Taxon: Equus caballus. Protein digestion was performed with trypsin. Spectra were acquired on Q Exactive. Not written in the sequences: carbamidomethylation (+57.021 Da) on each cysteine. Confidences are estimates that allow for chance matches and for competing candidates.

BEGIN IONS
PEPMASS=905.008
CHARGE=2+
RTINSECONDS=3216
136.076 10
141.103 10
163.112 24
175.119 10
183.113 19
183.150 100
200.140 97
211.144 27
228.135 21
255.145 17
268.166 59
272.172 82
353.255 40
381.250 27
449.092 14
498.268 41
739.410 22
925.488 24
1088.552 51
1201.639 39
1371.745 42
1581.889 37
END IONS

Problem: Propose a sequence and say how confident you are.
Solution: {"NIPIGLLYWQLPEPR": 0.99}

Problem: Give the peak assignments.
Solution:
- 136.076: immonium Y
- 175.119: y1
- 183.150: int IP-CO
- 200.140: a2
- 211.144: int IP
- 228.135: b2
- 255.145: y2-NH3
- 268.166: int PIG
- 272.172: y2
- 381.250: int IPIG
- 498.268: y4
- 739.410: y6
- 925.488: y7
- 1088.552: y8
- 1201.639: y9
- 1371.745: y11
- 1581.889: y13